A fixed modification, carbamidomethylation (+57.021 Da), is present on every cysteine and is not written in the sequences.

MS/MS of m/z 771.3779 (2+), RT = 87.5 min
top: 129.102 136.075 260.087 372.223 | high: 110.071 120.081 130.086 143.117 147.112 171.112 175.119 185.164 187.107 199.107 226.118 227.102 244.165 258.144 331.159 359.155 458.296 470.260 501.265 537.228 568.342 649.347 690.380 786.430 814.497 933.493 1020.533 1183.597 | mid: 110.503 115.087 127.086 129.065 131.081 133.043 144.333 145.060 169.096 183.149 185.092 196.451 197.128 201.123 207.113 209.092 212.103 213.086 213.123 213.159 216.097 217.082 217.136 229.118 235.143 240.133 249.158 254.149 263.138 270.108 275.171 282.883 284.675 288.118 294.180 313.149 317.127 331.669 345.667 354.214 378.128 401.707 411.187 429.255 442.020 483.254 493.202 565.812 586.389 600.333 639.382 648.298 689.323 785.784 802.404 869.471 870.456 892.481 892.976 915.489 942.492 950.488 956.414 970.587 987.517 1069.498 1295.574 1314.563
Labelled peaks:
- y1 +K, 147.112
- y2 +Q, 275.171
- y3 +P, 372.223
- y4 +E, 501.265
- y5 +V, 600.333
- y7 +SV, 786.430
- y8 +F, 933.493
- y9 +S, 1020.533
- y10 +Y, 1183.597
- b2 +SG, 145.060
- b3 +D, 260.087
- b4 +V, 359.155
- y1-H2O, 129.102
- y1-NH3, 130.086
- y2-NH3, 258.144
- y3-H2O, 354.214
- y4-H2O, 483.254
- y8-H2O, 915.489
- a4, 331.159
- imm F, 120.081
- imm Y, 136.075
Rank 1: SGDVYSFSVVEPQK
Conf.: 99%
Modified residues: none | Precursor error: +0.2 ppm | Explained intensity: 39% | Backbone bonds with an ion: 11 of 13 | Source protein: WD repeat domain 4 (WDR4, A0A671Y2V3) | Neutral mass: 1540.741 Da | Order not shown by the fragments: S1-G2, S8-V9

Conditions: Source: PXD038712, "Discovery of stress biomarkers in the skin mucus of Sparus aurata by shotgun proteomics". organism=Sparus aurata. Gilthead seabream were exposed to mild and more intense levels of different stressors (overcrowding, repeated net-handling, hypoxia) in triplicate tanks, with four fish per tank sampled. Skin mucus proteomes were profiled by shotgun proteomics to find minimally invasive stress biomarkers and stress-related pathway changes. Recorded for this sample: material: skin mucus; treatment: hypoxia. Proteins were cut into peptides with trypsin. The instrument used was Q Exactive.